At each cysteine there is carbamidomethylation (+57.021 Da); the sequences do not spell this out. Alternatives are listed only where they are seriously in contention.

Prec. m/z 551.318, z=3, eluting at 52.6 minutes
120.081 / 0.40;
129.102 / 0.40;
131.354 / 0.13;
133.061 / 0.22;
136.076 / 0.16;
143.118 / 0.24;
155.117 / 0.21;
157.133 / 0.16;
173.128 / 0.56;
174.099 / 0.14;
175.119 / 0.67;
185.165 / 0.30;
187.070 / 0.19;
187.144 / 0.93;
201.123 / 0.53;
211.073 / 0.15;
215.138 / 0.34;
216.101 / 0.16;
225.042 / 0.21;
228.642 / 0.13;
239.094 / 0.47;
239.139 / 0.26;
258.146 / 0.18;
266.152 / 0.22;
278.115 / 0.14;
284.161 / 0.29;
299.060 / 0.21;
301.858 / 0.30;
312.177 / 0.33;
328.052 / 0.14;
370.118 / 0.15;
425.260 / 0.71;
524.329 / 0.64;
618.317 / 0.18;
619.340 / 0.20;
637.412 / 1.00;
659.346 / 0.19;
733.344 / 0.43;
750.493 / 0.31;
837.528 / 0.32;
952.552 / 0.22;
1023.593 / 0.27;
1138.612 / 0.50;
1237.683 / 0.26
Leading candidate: LSTIVDADSILVLHR (firm)
Chemical formula: C73H126N20O23
Intensity explained: 58%
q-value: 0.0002
Measured neutral mass: 1650.932 Da
Order not fixed by the main ion series: L1-S2, T3-I4
Fragment ions:
mz,ion
173.13,a2
175.12,y1
187.07,internal DA
187.14,internal TI-CO
201.12,b2
215.14,internal TI
284.16,b3-H2O
312.18,y2
425.26,y3
524.33,y4
619.34,y11++
637.41,y5
750.49,y6
837.53,y7
952.55,y8
1023.59,y9
1138.61,y10
1237.68,y11

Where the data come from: The protein sample was treated with trypsin for digestion. Fragment spectra were generated by HCD and measured on Q Exactive.